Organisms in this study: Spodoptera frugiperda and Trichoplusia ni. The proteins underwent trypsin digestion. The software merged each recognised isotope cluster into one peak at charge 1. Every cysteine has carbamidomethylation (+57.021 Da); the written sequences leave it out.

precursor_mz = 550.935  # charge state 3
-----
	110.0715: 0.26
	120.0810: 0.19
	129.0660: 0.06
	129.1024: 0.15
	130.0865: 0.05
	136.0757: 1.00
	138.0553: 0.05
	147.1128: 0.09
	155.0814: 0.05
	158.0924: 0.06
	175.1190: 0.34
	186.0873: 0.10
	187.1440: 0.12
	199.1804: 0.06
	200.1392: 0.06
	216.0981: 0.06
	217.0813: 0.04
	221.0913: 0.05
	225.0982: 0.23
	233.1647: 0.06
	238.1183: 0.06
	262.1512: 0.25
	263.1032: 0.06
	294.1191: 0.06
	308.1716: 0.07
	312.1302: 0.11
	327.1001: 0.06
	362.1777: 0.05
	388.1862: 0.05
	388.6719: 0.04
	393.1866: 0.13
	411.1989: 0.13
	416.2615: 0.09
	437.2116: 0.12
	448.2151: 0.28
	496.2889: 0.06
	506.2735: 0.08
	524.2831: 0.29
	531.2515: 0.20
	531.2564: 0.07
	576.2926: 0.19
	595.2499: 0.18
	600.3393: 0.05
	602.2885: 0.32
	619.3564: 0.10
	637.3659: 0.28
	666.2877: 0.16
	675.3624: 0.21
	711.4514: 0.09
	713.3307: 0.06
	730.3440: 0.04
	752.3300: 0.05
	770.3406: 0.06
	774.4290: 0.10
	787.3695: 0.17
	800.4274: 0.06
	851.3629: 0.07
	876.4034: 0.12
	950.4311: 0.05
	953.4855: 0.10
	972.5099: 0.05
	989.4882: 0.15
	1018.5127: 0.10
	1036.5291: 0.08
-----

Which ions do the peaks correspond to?
| m/z | ion |
|---|---|
| 110.0715 | H immonium |
| 136.0757 | Y immonium |
| 158.0924 | y1-NH3 |
| 175.1190 | y1 |
| 186.0873 | GQ internal |
| 216.0981 | y4-NH3++ |
| 217.0813 | ES internal |
| 221.0913 | YG internal |
| 225.0982 | b2 |
| 262.1512 | y2 |
| 294.1191 | b3-H2O |
| 312.1302 | b3 |
| 388.6719 | y7-H2O++ |
| 393.1866 | b4-H2O |
| 411.1989 | b4 |
| 448.2151 | y4 |
| 496.2889 | a5 |
| 506.2735 | b5-H2O |
| 524.2831 | b5 |
| 531.2515 | y5-CH4SO |
| 595.2499 | y5 |
| 602.2885 | y6-CH4SO |
| 619.3564 | b6-H2O |
| 637.3659 | b6 |
| 666.2877 | y6 |
| 730.3440 | y7-CH4SO |
| 787.3695 | y8-CH4SO |
| 800.4274 | b7 |
| 851.3629 | y8 |
| 950.4311 | y9-CH4SO |

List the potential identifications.
SHSVLLYGQAM(ox)GESR (99%)

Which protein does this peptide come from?
Nuclear pore membrane glycoprotein 210 (LOC118272255, A0A9R0ETW6, Spodoptera frugiperda), residues 199 to 213.

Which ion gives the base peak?
That's Y immonium at m/z 136.0757, in other words the immonium ion of tyrosine.

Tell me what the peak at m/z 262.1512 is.
It is y2 at m/z 262.1512: the last 2 residues (SR), charge 1+.